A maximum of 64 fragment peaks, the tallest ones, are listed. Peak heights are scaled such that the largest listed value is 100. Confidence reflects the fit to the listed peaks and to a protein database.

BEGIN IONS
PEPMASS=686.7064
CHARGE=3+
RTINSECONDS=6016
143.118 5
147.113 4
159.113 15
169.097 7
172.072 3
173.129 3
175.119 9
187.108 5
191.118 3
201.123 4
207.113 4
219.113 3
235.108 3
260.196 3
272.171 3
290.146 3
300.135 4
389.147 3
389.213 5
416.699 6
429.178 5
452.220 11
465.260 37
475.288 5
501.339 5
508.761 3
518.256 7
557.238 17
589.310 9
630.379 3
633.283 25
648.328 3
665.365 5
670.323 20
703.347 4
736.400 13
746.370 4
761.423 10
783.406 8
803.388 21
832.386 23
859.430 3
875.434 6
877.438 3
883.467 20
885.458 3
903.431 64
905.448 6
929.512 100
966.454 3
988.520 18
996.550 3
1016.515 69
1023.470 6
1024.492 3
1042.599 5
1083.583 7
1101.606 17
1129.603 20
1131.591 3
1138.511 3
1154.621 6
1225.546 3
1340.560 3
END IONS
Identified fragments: 929.512: y8; 1016.515: b10; 903.431: b9; 465.260: y8 2+; 670.323: PAMEQI internal; 1129.603: b11; 988.520: a10; 557.238: PAMEQ internal; 1101.606: a11; 452.220: b9 2+; 761.423: y6; 589.310: b5; 169.097: PA internal; 416.699: b8 2+; 875.434: a9; 429.178: PAME internal; 1042.599: y9; 501.339: y4; 300.135: PAM internal; 147.113: y1; 703.347: b7; 389.147: MEQ internal; 260.196: y2; 630.379: y5; 508.761: b10 2+
Candidate sequences:
1. RFGLDGGEALIPAMEQIIK (0.99)
Modified residues: none
Elemental formula: C92H152N24O27S
Calculated mass: 2057.0979 Da
Precursor mass error: -0.3 ppm
Backbone bonds with an ion: 11 of 18
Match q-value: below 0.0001
From protein: 2-oxoglutarate dehydrogenase E1 component (Pden_0555, A1AZH3)
Protein positions: 262-280
Order taken from the database: R1-D5, P12-A13, Q16-I17

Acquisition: Taxonomy: Paracoccus denitrificans SD1. Recorded for this sample: material: cells. Peptides were produced with trypsin as the protease. Tandem mass spectra were obtained on Orbitrap Exploris 480 by means of HCD fragmentation.